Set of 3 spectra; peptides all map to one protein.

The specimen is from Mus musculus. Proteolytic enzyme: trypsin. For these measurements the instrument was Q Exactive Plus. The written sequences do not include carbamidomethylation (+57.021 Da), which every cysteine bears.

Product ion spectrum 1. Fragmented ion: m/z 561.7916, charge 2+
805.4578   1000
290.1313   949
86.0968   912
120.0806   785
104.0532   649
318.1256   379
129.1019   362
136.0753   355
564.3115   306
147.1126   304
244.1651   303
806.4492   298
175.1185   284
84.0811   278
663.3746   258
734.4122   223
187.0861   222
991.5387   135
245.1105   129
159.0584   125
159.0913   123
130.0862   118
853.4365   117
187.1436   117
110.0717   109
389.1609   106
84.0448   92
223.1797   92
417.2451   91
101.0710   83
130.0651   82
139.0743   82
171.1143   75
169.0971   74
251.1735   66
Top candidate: MWAAVFGGGVK (confidence 99%)
Assignments:
m/z 84.0811: imm(K-NH3)
m/z 104.0532: imm(M)
m/z 120.0806: imm(F)
m/z 129.1019: y1-H2O
m/z 130.0862: y1-NH3
m/z 147.1126: y1
m/z 159.0913: imm(W)
m/z 290.1313: a2
m/z 318.1256: b2
m/z 389.1609: b3
m/z 417.2451: y5
m/z 564.3115: y6
m/z 663.3746: y7
m/z 734.4122: y8
m/z 805.4578: y9
m/z 991.5387: y10

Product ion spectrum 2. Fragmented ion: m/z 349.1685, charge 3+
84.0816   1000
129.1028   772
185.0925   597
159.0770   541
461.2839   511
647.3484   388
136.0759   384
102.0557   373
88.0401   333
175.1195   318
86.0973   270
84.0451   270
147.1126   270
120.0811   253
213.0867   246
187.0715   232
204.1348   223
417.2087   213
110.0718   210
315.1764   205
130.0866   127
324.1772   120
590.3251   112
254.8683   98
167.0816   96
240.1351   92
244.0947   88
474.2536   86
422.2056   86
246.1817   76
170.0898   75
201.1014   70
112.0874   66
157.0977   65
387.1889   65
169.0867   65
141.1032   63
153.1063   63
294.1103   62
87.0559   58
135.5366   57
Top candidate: DPDAGEGTKR (confidence 99%)
Assignments:
m/z 84.0451: imm(E-H2O)
m/z 84.0816: imm(K-NH3)
m/z 88.0401: a1
m/z 102.0557: imm(E)
m/z 112.0874: imm(R-NH3)
m/z 175.1195: y1
m/z 185.0925: a2
m/z 213.0867: b2
m/z 240.1351: y7+++
m/z 244.0947: internal DAG
m/z 324.1772: y6++
m/z 417.2087: y8++
m/z 461.2839: y4
m/z 590.3251: y5
m/z 647.3484: y6

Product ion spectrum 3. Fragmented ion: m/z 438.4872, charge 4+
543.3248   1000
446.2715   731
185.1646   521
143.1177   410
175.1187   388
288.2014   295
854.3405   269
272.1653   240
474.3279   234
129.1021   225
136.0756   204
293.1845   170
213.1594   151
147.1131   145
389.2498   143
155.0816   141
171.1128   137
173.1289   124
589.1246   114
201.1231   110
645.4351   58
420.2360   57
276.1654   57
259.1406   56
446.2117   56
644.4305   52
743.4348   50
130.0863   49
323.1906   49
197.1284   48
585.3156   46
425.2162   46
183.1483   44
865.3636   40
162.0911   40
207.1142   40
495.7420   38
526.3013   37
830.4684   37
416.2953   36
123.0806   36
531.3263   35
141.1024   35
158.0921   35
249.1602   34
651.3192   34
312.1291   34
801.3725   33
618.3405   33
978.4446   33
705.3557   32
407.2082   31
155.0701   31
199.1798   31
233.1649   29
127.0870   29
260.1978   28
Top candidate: VLSSHLM[+15.9949]HSSLPGLTR (confidence 99%)
Assignments:
m/z 127.0870: internal PG-CO
m/z 143.1177: internal GL-CO
m/z 155.0816: internal PG
m/z 158.0921: y1-NH3
m/z 171.1128: internal GL
m/z 173.1289: internal LS-CO
m/z 175.1187: y1
m/z 185.1646: a2
m/z 201.1231: internal LS
m/z 213.1594: b2
m/z 259.1406: y2-NH3
m/z 272.1653: y5++
m/z 276.1654: y2
m/z 312.1291: internal SSH
m/z 389.2498: y3
m/z 425.2162: internal LSSH
m/z 446.2715: y4
m/z 495.7420: b9-H2O++
m/z 526.3013: y5-NH3
m/z 543.3248: y5
m/z 743.4348: y7
m/z 830.4684: y8

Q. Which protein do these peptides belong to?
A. DmX-like protein 2 (Dmxl2, Q8BPN8).